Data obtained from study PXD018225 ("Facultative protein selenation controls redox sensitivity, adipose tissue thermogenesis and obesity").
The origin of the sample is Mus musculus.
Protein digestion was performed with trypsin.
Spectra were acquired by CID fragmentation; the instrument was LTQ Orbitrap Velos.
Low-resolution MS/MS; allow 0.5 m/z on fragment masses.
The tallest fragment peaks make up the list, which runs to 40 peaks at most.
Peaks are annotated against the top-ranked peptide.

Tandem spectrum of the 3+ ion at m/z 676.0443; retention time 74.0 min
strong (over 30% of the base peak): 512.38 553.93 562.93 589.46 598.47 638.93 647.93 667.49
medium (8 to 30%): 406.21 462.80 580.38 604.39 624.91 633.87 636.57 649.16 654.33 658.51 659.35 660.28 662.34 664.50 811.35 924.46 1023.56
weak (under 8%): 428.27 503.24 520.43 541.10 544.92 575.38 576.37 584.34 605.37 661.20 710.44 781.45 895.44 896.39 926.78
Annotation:
604.39: b3
605.37: b3 iso1
654.33: y11-H2O++
710.44: y5
781.45: y6
895.44: y7
926.78: b14++
Candidate sequences:
1. [TMT6plex]-FQVPTTEVNAWLVHR: 0.90
Modifications: a TMT 6/10/11-plex tag on the N-terminus | Elemental formula: C91[13C]4H145N24[15N]O24 | Mass error: +5.5 ppm | Bonds covered: 5 of 14 | Organism: Mus musculus | Observed mass: 2025.111 Da